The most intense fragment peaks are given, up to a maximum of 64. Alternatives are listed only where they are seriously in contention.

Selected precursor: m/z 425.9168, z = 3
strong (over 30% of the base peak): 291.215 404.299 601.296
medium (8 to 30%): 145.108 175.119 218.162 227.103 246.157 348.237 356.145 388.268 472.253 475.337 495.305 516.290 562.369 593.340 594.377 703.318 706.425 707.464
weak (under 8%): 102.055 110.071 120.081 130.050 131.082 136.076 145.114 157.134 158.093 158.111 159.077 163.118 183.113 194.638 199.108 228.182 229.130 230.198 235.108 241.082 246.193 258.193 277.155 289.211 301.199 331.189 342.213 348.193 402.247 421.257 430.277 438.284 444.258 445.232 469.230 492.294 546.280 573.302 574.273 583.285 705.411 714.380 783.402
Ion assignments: y1 +K[iTRAQ4plex] = 291.22, y2 +I = 404.30, y3 +A = 475.34, y4 +S = 562.37, b1 +[iTRAQ4plex]-T = 246.16, b3 +PE = 472.25, b4 +E = 601.30, b5 +L = 714.38, b4-H2O = 583.29, b6-H2O = 783.40, a1 = 218.16, a3 = 444.26, a4 = 573.30, int. SA-CO = 131.08, int. SA = 159.08, int. PE-CO = 199.11, int. PE = 227.10, int. PEE = 356.15, int. PEEL = 469.23, imm. E = 102.06, whole tag = 145.11
Candidate peptides:
  [iTRAQ4plex]-TPEELSAIK[iTRAQ4plex] 99%
Calculated monoisotopic mass: 1274.7326 Da
Error: -3.1 ppm
Bonds covered: 7 of 8
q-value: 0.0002
Species: Mus musculus
Observed mass: 1274.729 Da
Order not shown by the fragments: P2-E3

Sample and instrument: This sample is of Mus musculus origin. Conditions of this sample: material: sperm; itraq mix: Cmtm4 knockout and wild type. The digestion used trypsin. The mass spectrometer used for acquisition was Q Exactive.